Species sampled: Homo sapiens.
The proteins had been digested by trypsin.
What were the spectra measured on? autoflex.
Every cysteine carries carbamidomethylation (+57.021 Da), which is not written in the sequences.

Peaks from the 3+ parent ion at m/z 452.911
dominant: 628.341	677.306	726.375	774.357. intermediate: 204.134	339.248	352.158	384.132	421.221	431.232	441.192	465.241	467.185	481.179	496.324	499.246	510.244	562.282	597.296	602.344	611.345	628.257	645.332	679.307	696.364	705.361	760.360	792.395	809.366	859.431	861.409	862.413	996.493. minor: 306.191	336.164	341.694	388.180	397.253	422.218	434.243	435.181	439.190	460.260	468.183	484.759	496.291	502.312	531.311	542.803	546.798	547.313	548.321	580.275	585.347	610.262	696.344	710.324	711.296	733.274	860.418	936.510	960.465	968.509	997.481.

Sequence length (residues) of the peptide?
11 residues long.

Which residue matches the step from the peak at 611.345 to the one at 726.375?
The distance between the peaks is 115.030, which fits the residue mass of asparagine (N) with deamidation, 115.027.

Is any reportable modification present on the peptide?
Yes. The peptide carries the following: deamidation on N6.

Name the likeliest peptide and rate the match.
TYRPLN[Deamidated]DVHIK - 99%

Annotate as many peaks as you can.
y3	397.253
y4	496.324
y5	611.345
y6	726.375
y8	936.510
y10++	628.341
b3	421.221
b7	861.409
b8	960.465
b10-NH3++	597.296
int DVH	352.158
int DVHI	465.241
int N[Deamidated]DVH	467.185
b7 isotope	862.413